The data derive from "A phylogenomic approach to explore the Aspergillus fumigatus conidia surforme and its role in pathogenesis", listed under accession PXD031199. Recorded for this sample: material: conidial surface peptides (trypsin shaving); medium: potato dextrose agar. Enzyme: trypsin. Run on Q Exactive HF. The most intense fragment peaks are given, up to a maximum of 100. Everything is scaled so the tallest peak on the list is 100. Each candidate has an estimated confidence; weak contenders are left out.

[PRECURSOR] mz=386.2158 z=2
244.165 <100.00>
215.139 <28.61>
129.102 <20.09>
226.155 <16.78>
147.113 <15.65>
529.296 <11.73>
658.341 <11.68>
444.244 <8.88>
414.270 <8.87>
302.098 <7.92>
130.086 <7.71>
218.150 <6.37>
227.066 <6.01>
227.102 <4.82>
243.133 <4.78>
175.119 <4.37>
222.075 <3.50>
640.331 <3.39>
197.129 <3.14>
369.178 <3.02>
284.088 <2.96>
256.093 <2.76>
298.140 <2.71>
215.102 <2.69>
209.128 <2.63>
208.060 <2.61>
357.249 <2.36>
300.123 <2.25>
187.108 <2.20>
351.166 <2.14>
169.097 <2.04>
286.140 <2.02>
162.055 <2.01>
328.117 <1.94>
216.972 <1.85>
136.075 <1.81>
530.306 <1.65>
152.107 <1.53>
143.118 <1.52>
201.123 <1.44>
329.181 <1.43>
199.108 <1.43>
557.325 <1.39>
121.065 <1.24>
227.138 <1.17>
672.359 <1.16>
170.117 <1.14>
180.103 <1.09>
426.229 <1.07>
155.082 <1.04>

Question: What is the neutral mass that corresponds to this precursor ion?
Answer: First m/z − 1.00728, then × 2: 770.417 Da.

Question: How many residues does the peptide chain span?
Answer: 7 residues in total.

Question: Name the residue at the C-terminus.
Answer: It is lysine (K).

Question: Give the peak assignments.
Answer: y(1)-H2O (129.102), y(1)-NH3 (130.086), y(1) (147.113), a(2) (215.139), y(2)-H2O (226.155), y(2)-NH3 (227.138), b(2) (243.133), y(2) (244.165), internal-EDG-H2O (284.088), internal-DGL (286.140), internal-EDG (302.098), y(3) (357.249), y(4) (414.270), y(5) (529.296), y(6)-H2O (640.331), y(6) (658.341)

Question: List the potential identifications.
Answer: LEDGLPK
Probability correct: 99%
Next best: none

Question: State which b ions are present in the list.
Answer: b2.

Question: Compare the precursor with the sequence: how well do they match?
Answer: Error -0.5 ppm vs. calculated m/z 386.2160.